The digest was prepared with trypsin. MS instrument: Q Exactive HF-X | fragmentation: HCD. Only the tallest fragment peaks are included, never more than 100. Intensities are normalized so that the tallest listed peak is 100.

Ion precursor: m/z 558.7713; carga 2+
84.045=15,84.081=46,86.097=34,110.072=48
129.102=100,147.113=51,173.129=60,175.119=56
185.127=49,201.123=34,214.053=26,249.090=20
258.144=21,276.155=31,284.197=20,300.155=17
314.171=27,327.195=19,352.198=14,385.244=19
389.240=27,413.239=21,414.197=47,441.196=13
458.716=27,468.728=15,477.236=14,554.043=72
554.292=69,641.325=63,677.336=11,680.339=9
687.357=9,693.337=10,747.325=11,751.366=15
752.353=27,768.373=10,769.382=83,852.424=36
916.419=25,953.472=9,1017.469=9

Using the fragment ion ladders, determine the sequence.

Neutral mass 1115.528 Da (precursor m/z 558.7713, 2+).

Starting from water plus a proton (19.018), the y series reads from the C-terminus:
y1 185.127: +166.109 = R(+10.01)
y2 300.155: +115.028 = D
y3 414.197: +114.042 = N
y5 641.325: +227.128 = a gap consistent with A + R, or L/I + N, or Q + V
y6 769.382: +128.057 = Q
y7 916.419: +147.037 = M(+15.99)
y8 1017.469: +101.050 = T
Gap from the last y ion to MH+: 99.07 = V

These singly charged ions give only part of the sequence: VTM(ox)Q[227.128 Da]NDR(+10).

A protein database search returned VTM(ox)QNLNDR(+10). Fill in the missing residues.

The gap of 227.128 is NL, calculated 227.127.
Its calculated mass is 1115.527 Da, and the precursor gives 1115.528.

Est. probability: 99%
Fragment ions:
Imm-Q-NH3 84.05
Imm-L/I 86.10
a2 173.13
y1 185.13
b2 201.12
y2 300.16
y3 414.20
y7²⁺ 458.72
y5 641.33
y6-H2O 751.37
y6-NH3 752.35
y6 769.38
y7-CH4SO 852.42
y7 916.42
y8-CH4SO 953.47
y8 1017.47